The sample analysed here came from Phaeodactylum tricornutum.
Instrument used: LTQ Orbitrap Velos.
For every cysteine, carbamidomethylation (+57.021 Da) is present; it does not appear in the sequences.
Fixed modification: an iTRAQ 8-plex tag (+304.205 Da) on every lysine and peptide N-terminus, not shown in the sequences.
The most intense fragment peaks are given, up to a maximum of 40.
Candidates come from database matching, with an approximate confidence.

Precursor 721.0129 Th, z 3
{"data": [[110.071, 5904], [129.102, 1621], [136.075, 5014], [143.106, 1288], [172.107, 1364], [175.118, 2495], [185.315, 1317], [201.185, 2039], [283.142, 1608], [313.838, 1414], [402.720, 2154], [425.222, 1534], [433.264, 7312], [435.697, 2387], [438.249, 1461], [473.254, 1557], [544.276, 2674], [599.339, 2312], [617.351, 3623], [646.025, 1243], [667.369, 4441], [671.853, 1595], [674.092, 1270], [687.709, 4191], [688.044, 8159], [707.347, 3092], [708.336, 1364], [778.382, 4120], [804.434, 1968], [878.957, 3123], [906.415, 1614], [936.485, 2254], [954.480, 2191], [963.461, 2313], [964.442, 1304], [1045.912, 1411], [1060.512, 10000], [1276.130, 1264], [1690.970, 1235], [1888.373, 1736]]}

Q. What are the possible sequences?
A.
- GAPSYSSM(+15.99)PGQAYAGSGPR [0.99]

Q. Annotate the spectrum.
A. 136.075 imm. Y, 175.118 y1, 283.142 internal-PGQ, 433.264 b2, 473.254 y5, 544.276 y6, 599.339 b4-H2O, 617.351 b4, 707.347 y7, 778.382 y8, 936.485 b7-H2O, 954.480 b7, 963.461 y10, 1060.512 y11

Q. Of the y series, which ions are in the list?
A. y1, y5, y6, y7, y8, y10 and y11.

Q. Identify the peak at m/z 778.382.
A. The signal at m/z 778.382 is annotated y8: the last 8 residues (AYAGSGPR), charge 1+.